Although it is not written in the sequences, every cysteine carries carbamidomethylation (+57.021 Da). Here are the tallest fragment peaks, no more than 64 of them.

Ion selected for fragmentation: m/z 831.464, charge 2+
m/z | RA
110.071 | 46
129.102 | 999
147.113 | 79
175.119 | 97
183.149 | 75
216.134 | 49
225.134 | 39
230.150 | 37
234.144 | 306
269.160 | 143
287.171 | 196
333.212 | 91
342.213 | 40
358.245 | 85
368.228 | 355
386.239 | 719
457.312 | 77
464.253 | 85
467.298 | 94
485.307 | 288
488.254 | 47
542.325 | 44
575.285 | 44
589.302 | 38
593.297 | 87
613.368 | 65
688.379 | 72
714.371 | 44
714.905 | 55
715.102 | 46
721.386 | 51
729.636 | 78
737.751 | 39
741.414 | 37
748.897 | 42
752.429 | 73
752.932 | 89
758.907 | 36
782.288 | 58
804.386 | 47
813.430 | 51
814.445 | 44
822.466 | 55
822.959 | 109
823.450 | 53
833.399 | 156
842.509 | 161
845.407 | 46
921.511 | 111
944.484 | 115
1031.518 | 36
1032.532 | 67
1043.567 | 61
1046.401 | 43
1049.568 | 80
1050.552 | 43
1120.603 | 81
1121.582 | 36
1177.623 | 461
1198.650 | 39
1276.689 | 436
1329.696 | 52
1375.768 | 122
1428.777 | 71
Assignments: 147.11 (y1+), 234.14 (y2+), 333.21 (y3+), 464.25 (y4+), 593.30 (y5+), 721.39 (y6+), 921.51 (y8+), 1049.57 (y9+), 1120.60 (y10+), 1177.62 (y11+), 1276.69 (y12+), 1375.77 (y13+), 688.38 (y13++), 752.43 (y14++), 287.17 (b3+), 386.24 (b4+), 485.31 (b5+), 542.33 (b6+), 613.37 (b7+), 741.41 (b8+), 1329.70 (b13+), 1428.78 (b14+), 714.91 (b14++), 129.10 (y1-H2O+), 216.13 (y2-H2O+), 575.29 (y5-H2O+), 1032.53 (y9-NH3+), 269.16 (b3-H2O+), 368.23 (b4-H2O+), 467.30 (b5-H2O+), 358.25 (a4+), 457.31 (a5+), 822.47 (p-H2O++), 822.96 (p-NH3++), 230.15 (int(TK)), 488.25 (int(KEMV)), 752.93 (y14++ isotope)
Matches:
1. GTKVVGAQSLKEMVSK (confidence 99%)
Mods: none
Calculated mass: 1660.9182 Da
Share of listed intensity explained: 79%
Cleavages seen: 13 of 15
Protein match: 6-phosphogluconate dehydrogenase, decarboxylating (PGD, P52209)
Protein positions: 49-64
Taxon: Homo sapiens
Residues the ladder does not order: G1-T2, S9-L10

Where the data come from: Sample source (organism): Homo sapiens. Cleaved with trypsin. MS2 fragmentation method: HCD.